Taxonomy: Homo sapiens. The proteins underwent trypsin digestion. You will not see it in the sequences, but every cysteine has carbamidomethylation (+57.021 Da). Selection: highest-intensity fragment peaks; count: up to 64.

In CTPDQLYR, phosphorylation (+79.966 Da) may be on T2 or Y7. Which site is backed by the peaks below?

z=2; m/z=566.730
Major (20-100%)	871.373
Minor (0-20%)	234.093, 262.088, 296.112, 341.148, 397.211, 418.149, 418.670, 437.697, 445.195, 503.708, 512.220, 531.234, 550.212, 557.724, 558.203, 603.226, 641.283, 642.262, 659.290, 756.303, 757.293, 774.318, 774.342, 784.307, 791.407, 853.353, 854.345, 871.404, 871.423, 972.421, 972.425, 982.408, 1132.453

Ion evidence (y4 at 659.290, y5 at 774.318 and y6 at 871.373) fits Y7, not T2. Y7 bears the modification, and the peptide is CTPDQLY[Phospho]R.

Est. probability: 99%
Peaks accounted for: [(234.093, "a2"), (262.088, "b2"), (341.148, "internal PDQ"), (418.149, "y2"), (531.234, "y3"), (557.724, "parent-H2O^2+"), (641.283, "y4-H2O"), (642.262, "y4-NH3"), (659.290, "y4"), (756.303, "y5-H2O"), (757.293, "y5-NH3"), (774.318, "y5"), (854.345, "y6-NH3"), (871.373, "y6"), (972.421, "y7"), (1132.453, "parent")]